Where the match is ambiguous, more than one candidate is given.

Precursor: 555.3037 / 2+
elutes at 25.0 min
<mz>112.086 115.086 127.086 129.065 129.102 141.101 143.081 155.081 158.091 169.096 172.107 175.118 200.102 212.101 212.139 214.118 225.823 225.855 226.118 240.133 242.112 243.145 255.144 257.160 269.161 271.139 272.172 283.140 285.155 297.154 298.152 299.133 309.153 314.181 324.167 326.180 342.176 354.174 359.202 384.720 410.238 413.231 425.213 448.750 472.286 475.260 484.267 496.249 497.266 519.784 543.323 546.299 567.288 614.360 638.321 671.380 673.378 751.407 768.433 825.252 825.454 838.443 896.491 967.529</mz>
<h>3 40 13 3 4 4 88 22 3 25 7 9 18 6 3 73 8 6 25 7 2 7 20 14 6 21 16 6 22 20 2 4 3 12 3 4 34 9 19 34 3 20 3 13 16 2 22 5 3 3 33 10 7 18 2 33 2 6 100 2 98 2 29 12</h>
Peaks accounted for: [(175.12, "y1 +R"), (272.17, "y2 +P"), (359.20, "y3 +S"), (472.29, "y4 +L"), (543.32, "y5 +A"), (614.36, "y6 +A"), (671.38, "y7 +G"), (768.43, "y8 +P"), (384.72, "y8++"), (825.45, "y9 +G"), (413.23, "y9++"), (896.49, "y10 +A"), (448.75, "y10++"), (967.53, "y11 +A"), (484.27, "y11++"), (519.78, "y12++ +A"), (143.08, "b2 +AA"), (214.12, "b3 +A"), (285.16, "b4 +A"), (342.18, "b5 +G"), (496.25, "b7 +PG"), (567.29, "b8 +A"), (638.32, "b9 +A"), (751.41, "b10 +L"), (838.44, "b11 +S"), (158.09, "y1-NH3"), (255.14, "y2-NH3"), (475.26, "y11-H2O++"), (324.17, "b5-H2O"), (115.09, "a2"), (257.16, "a4"), (314.18, "a5"), (546.30, "prec-H2O++"), (127.09, "internal GP-CO"), (129.07, "internal AG"), (155.08, "internal GP"), (200.10, "internal AAG"), (212.10, "internal GPG"), (226.12, "internal AGP"), (271.14, "internal AAAG"), (283.14, "internal AGPG"), (297.15, "internal AAGP"), (410.24, "internal PGAAL"), (112.09, "Imm-R-NH3")]
Plausible peptides:
- AAAAGPGAALSPR - very high, 99%
PTMs: none
Elemental formula: C47H80N16O15
Calculated monoisotopic mass: 1108.5989 Da
Backbone bonds with an ion: 12 of 12
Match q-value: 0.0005
Source protein: PHD finger protein 10 (PHF10, Q8WUB8)
Location: 2-14
Species: Homo sapiens
Observed mass: 1108.593 Da

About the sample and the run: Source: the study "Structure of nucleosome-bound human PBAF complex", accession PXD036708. Taxonomy: Homo sapiens. Recorded for this sample: strain: Expi293F; material: purified recombinant PBAF complex bound to acetylated nucleosome; treatment: DSS cross-linking with ADP-BeF3. Cleavage enzyme: trypsin. MS2 spectra: HCD, acquired on Q Exactive.